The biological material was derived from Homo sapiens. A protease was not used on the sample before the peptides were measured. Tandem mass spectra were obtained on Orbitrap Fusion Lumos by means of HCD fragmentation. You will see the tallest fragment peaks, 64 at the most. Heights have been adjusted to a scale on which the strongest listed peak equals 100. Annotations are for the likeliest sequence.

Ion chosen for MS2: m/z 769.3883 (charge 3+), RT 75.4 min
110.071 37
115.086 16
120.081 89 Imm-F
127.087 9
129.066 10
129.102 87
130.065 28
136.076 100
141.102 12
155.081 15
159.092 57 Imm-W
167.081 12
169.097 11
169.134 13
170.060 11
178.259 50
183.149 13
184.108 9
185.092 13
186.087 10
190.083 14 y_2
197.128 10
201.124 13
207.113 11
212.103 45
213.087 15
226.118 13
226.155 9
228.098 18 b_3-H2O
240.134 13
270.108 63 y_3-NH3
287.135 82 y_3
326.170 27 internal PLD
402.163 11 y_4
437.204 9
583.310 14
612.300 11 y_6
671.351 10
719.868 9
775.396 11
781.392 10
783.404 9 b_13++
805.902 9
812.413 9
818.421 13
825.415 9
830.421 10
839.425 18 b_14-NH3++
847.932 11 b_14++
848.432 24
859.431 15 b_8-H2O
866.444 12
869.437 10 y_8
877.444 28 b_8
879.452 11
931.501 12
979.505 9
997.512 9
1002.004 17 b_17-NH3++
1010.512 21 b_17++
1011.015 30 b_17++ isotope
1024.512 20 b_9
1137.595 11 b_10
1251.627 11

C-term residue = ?
Glycine, symbol G.

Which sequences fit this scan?
GTSFENKIFLNWKEPLDPNG
Estimated confidence: very high, 99%